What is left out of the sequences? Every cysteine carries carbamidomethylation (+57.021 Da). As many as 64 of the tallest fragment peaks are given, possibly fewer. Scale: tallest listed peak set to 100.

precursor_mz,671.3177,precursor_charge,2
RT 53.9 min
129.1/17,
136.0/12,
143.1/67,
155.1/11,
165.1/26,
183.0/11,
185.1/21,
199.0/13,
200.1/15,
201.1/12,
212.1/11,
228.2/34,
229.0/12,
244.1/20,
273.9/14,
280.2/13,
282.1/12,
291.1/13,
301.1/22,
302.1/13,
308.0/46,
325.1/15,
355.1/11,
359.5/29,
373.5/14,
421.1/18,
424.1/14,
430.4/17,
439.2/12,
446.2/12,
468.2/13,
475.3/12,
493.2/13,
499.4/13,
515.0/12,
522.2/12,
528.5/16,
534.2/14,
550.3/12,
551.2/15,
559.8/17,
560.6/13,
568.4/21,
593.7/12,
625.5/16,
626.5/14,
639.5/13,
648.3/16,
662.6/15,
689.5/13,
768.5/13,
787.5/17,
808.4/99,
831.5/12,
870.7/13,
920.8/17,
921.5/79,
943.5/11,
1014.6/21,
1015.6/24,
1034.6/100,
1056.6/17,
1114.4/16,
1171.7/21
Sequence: FCLICNYVSR[Label:13C(6)15N(4)]
P(correct): 0.99
Modifications: a heavy SILAC label on R10; Molecular formula: C52[13C]6H90N12[15N]4O16S2; Theoretical neutral mass: 1340.6245 Da; Precursor mass error: -2.7 ppm; Matched intensity: 34%; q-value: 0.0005; Residues whose order the peaks leave open: F1-C2, N6-S9
Peak annotations: 185.1 = y1 | 648.3 = y5 | 808.4 = y6 | 921.5 = y7 | 1034.6 = y8 | 308.0 = b2 | 421.1 = b3 | 280.2 = a2 | 943.5 = a7 | 534.2 = y4 or b4 | 662.6 = parent-H2O 2+ | 136.0 = imm(Y)

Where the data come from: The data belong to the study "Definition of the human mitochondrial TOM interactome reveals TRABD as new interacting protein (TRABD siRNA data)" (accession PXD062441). Sample origin: Homo sapiens. Recorded for this sample: strain: HEK293 Flp-In T-REx; material: whole cell lysate; medium: SILAC DMEM high glucose with 10% dialyzed FBS; time: 72 h after siRNA transfection; silac mix: TRABD siRNA versus non-targeting siRNA. Enzymatic digestion was performed using trypsin. Measured on Orbitrap Ascend (HCD). Fragment m/z values are accurate only to about 0.5.